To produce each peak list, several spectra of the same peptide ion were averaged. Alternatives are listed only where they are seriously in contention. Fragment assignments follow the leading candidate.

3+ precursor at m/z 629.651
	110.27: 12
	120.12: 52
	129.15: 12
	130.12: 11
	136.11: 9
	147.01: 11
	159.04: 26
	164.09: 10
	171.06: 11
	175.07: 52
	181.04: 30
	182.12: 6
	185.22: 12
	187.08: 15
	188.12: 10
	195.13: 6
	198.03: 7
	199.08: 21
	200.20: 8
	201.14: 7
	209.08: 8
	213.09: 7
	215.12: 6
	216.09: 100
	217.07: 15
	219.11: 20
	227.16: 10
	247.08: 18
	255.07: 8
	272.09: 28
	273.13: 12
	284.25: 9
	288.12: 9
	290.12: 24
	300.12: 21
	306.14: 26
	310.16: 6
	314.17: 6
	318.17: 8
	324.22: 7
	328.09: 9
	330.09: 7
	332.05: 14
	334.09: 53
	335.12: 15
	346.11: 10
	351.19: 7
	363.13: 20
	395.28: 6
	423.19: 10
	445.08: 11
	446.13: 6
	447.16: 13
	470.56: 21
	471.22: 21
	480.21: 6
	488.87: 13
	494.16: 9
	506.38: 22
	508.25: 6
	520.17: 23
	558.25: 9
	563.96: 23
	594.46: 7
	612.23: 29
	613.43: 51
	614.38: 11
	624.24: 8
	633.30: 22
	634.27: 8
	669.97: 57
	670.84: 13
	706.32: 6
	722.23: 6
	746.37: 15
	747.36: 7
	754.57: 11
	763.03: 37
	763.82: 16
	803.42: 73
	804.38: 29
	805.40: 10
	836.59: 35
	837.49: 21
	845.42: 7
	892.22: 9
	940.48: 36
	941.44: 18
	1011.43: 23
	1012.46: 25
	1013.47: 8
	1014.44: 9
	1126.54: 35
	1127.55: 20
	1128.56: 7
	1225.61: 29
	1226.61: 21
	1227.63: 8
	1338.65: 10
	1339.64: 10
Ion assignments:
175.07: y1 +R
290.12: y2 +D
520.17: y4 +TE
633.30: y5 +I
746.37: y6 +L
803.42: y7 +G
940.48: y8 +H
471.22: y8²⁺
314.17: y8³⁺
1011.43: y9 +A
506.38: y9²⁺
1126.54: y10 +D
563.96: y10²⁺
1225.61: y11 +V
613.43: y11²⁺
1338.65: y12 +I
669.97: y12²⁺
447.16: y12³⁺
763.03: y13²⁺ +W
836.59: y14²⁺ +F
558.25: y14³⁺
216.09: b2 +SQ
363.13: b3 +F
272.09: y2-H2O
198.03: b2-H2O
199.08: b2-NH3
346.11: b3-NH3
120.12: immonium F
159.04: immonium W
634.27: y5+i
747.36: y6+i
804.38: y7+i
941.44: y8+i
1127.55: y10+i
1226.61: y11+i
1339.64: y12+i
Candidate: SQFWIVDAHGLITEDR 0.99
Monoisotopic mass: 1885.9323 Da
Intensity explained: 56%
Residues the ladder does not order: S1-Q2, T13-E14

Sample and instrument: In terms of species, the sample is from Zea mays. Method used for fragmentation: HCD. MS2 resolution: low (0.5 m/z tolerance).